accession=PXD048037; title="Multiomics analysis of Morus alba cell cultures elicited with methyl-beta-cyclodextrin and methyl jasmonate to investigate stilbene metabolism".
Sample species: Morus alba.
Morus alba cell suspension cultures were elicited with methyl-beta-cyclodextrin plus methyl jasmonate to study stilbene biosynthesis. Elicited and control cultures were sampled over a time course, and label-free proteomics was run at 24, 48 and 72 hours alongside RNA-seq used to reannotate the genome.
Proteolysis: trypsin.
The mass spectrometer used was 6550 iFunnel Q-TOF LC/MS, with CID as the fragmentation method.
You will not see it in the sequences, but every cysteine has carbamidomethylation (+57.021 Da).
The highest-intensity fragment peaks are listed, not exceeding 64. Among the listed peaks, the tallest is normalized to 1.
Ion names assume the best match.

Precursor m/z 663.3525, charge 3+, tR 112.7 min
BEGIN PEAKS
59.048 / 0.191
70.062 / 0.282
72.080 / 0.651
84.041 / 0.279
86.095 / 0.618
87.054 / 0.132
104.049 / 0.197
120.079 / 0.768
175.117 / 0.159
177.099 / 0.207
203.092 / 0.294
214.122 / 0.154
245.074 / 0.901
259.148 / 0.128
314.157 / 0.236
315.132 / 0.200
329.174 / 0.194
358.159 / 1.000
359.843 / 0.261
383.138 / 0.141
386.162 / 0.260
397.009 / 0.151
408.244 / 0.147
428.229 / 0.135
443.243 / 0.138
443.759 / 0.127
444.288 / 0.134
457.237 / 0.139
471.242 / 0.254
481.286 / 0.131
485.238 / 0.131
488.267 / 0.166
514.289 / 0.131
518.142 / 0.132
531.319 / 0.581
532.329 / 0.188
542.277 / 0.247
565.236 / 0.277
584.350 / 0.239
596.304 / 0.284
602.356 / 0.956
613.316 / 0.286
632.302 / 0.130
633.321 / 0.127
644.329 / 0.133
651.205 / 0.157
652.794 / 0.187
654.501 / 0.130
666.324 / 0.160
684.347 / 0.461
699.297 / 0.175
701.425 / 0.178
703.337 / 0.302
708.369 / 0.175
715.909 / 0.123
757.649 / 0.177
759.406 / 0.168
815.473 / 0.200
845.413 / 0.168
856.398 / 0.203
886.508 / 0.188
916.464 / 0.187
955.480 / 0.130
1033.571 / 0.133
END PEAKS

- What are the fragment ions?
  b3 (358.159), y6 (602.356), b2 (245.074), imm(F) (120.079), imm(V) (72.080), imm(L/I) (86.095), y5 (531.319), b7 (684.347), b6 (613.316), b4 (471.242), b5 (542.277), y6-H2O (584.350), b9 (856.398), y8 (815.473), y9 (886.508), y7 (701.425), y16++ (759.406), y1 (175.117), y8++ (408.244), a4 (443.243), y4 (444.288), y13-NH3++ (644.329), y10 (1033.571), imm(N) (87.054), y5-NH3 (514.289), b10 (955.480), y9++ (443.759)

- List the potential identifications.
  DELLAAAGDVFANVASGVLR
Confidence in the match: very high

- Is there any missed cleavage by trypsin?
  None.

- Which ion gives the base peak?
  The ion b3 gives the peak at m/z 358.159; it corresponds to the first 3 residues (DEL), charge 1+.